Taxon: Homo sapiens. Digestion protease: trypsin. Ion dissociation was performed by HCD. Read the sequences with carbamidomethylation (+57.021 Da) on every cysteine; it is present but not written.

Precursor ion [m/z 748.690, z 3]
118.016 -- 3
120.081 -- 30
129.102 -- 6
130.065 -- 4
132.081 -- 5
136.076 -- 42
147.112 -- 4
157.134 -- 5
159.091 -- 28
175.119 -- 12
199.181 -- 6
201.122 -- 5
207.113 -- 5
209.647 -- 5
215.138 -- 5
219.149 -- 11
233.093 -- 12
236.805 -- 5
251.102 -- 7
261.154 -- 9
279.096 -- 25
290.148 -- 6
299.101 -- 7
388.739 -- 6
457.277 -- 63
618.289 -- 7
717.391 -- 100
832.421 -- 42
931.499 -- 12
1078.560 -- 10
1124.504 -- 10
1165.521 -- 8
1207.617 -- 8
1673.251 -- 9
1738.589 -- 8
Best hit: YDITNDKWEFVDPYPVNK with an M+1 precursor
Estimated probability: 0.85
Other contenders: YDITN(+0.98)DKWEFVDPYPVNK, 0.05
Modifications: none
Explained intensity: 76%
Backbone bonds with an ion: 9 of 17
Protein: Kelch-like protein 15 (KLHL15, Q96M94)
Species: Homo sapiens
Residues the ladder does not order: Y1-D2, I3-W8, P13-Y14, P15-V16
Assignments under the best match: 147.112 y1; 261.154 y2; 457.277 y4; 717.391 y6; 832.421 y7; 931.499 y8; 1078.560 y9; 1207.617 y10; 279.096 b2; 1165.521 b9; 129.102 y1-H2O; 251.102 a2; 215.138 internal IT; 120.081 imm. F; 136.076 imm. Y; 159.091 imm. W